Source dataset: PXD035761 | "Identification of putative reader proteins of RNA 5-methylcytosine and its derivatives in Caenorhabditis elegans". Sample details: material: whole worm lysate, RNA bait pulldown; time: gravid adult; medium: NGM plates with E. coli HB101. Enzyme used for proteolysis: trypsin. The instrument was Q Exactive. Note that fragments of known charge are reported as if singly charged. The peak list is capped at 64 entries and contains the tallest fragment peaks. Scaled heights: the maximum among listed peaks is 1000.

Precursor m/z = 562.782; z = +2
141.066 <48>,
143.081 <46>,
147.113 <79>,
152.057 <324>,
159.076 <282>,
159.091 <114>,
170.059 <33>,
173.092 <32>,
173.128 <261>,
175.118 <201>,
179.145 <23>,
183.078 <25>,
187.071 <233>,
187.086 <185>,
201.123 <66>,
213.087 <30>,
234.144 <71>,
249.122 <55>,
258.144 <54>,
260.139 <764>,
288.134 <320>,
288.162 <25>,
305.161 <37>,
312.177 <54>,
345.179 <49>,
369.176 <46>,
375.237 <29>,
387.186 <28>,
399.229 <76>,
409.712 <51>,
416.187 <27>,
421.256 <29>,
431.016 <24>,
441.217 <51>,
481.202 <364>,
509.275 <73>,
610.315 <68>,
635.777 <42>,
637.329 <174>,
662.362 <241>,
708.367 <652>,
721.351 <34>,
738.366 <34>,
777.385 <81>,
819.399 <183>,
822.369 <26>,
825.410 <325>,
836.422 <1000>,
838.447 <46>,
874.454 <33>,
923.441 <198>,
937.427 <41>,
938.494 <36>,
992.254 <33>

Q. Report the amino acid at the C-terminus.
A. Residue: lysine (K).

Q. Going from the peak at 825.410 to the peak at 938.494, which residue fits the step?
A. That is a gap of 113.084, so it matches leucine or isoleucine (L/I) (residue mass 113.084).

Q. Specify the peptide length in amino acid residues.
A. 10 residues.

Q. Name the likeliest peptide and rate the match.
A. GELSQTFQSK
Match confidence: 98%

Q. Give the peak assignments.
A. 147.113 is y(1) | 159.076 is a(2) | 187.071 is b(2) | 234.144 is y(2) | 345.179 is y(3)-NH3 | 369.176 is b(4)-H2O | 387.186 is b(4) | 509.275 is y(4) | 610.315 is y(5) | 721.351 is y(6)-NH3 | 738.366 is y(6) | 825.410 is y(7) | 938.494 is y(8)

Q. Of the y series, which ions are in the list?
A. y1, y2, y4, y5, y6, y7 and y8.

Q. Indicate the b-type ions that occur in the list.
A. b2 and b4.

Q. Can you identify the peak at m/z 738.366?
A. That peak, m/z 738.366, is y(6): the last 6 residues (QTFQSK), charge 1+.